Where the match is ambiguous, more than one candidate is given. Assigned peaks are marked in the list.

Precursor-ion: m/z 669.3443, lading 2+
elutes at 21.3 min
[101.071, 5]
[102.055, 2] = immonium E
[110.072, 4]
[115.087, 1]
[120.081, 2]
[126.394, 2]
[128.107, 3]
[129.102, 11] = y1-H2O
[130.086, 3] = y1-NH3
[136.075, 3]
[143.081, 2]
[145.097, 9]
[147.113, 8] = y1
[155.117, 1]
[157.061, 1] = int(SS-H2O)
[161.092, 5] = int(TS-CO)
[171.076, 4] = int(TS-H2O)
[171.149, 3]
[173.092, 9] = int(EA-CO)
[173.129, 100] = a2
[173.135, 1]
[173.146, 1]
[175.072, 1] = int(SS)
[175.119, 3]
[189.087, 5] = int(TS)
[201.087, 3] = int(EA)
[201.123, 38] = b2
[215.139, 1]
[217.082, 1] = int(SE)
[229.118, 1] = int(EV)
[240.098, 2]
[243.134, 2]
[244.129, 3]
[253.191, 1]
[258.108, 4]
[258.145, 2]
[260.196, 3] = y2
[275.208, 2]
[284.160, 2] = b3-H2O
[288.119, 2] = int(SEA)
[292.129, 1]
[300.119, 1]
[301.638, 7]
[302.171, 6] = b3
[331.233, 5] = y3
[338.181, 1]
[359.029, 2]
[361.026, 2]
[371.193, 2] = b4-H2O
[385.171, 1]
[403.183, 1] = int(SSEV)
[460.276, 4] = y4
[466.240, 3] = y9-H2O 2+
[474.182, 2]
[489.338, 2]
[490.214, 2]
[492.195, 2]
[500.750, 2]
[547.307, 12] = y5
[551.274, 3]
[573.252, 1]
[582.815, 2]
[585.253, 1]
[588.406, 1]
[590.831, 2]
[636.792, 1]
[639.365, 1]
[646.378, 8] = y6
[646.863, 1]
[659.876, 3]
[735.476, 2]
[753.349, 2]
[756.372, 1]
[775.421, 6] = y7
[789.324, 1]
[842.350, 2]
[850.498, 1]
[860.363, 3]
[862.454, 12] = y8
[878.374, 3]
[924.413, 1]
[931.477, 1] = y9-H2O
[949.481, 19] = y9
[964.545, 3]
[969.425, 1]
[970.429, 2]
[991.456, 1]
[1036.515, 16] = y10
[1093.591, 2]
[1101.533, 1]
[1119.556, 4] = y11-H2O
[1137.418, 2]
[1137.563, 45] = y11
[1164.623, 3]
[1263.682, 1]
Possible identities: {"TVTSSSEVSEAIK": "very strong"}
PTMs: none
Molecular formula: C55H96N14O24
Calculated mass: 1336.6722 Da
Precursor error: +1.4 ppm
Share of listed intensity explained: 72%
Cleavages seen: 11 of 12
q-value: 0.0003

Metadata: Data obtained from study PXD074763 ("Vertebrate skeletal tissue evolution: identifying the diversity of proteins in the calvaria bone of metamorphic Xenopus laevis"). The sample under study is from Xenopus laevis. The study characterises the protein composition of calvaria (frontoparietal) bone from metamorphic Xenopus laevis tadpoles, to compare variation between sister proteins produced by gene duplication. Bone matrix proteins were extracted sequentially with guanidine (E1) and then EDTA (E2) and analysed by shotgun proteomics. Experimental condition: material: calvaria bone (frontoparietal); time: stage NF60 (metamorphic tadpole). Enzyme: trypsin. Mass spectrometer: Q Exactive HF-X. Fragmentation method: HCD.